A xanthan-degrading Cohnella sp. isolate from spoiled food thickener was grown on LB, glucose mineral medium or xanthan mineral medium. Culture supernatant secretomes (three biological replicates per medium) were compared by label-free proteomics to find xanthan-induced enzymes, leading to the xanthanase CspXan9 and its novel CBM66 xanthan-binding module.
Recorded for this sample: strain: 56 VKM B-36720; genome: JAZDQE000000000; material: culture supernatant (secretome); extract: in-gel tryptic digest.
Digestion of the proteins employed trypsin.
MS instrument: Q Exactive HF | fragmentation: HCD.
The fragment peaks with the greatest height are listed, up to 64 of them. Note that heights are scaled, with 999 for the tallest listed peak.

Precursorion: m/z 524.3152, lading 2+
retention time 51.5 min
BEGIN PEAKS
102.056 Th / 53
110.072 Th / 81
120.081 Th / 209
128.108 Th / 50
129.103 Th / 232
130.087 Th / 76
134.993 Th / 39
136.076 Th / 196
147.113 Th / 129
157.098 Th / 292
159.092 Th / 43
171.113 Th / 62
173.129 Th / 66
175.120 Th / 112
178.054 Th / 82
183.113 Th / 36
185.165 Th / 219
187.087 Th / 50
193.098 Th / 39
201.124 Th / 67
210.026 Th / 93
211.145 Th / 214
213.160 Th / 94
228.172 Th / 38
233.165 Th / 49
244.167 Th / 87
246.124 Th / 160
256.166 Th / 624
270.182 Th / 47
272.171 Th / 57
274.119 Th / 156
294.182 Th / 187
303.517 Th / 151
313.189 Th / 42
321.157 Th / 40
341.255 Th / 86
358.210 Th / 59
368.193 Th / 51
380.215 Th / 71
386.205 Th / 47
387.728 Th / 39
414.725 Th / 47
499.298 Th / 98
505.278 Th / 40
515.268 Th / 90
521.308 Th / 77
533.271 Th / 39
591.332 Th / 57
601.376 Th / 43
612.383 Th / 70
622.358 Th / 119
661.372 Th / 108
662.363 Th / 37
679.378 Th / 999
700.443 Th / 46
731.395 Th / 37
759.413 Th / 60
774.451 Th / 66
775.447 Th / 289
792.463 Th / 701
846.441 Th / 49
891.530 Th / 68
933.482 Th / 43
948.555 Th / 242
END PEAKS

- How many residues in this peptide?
  Number of residues: 11.

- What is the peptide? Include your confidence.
  VGVIGTGGIFK (prob. 99%)

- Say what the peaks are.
  679.38 y_7
792.46 y_8
256.17 b_3
157.10 b_2
948.56 y_10
129.10 a_2
185.17 VI-CO internal
120.08 imm. F
294.18 y_2
147.11 y_1
622.36 y_6
661.37 y_7-H2O
213.16 VI internal
521.31 y_5
130.09 y_1-NH3
891.53 y_9
774.45 y_8-H2O
171.11 IG internal
270.18 GVI internal
387.73 y_8-H2O++
228.17 a_3

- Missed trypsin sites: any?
  None were missed.

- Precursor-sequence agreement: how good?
  Theoretical m/z = 524.3135, thus error = +3.3 ppm.